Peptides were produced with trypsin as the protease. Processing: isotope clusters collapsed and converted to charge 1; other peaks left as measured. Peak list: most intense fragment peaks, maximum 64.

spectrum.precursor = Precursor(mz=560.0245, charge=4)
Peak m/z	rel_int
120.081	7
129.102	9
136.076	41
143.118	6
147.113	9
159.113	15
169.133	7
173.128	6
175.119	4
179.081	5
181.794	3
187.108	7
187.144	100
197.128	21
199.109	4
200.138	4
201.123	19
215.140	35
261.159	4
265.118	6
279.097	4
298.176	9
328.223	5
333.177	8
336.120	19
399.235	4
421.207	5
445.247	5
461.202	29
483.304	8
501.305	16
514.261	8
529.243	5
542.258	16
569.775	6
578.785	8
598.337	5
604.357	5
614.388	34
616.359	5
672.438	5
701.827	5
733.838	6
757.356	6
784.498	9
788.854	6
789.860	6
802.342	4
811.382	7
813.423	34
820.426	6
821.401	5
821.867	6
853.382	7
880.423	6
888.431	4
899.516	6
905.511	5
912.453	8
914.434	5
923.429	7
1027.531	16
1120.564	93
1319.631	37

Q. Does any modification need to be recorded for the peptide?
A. The answer is yes: oxidation on M8.

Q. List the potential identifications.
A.
* TLLSVEQM(ox)YEDVSQDHAKK (99%)

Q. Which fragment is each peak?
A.
ion	m/z
y1	147.113
y4	483.304
y5	598.337
y7	813.423
y9	1027.531
y9++	514.261
y10++	578.785
y11	1319.631
y12++	733.838
b2	215.140
b3	328.223
y1-H2O	129.102
y10-H2O++	569.775
y13-H2O++	788.854
y14-H2O++	853.382
b2-H2O	197.128
a2	187.144
internal SV-CO	159.113
internal LS-CO	173.128
internal SV	187.108
internal AK	200.138
internal LS	201.123
Imm-Y	136.076

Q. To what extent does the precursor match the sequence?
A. We calculate m/z 560.0243, so the error is +0.3 ppm.

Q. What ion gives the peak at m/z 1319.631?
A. Assignment for m/z 1319.631: y11, i.e. the last 11 residues (YEDVSQDHAKK), charge 1+.

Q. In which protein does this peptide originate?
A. Ubiquitin-like-conjugating enzyme ATG3 (SFRICE_000436, A0A2H1V9I0, Spodoptera frugiperda), residues 251 to 269 (not unique: other genes encoding it, 2).

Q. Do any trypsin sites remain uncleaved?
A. 1 altogether: after K18.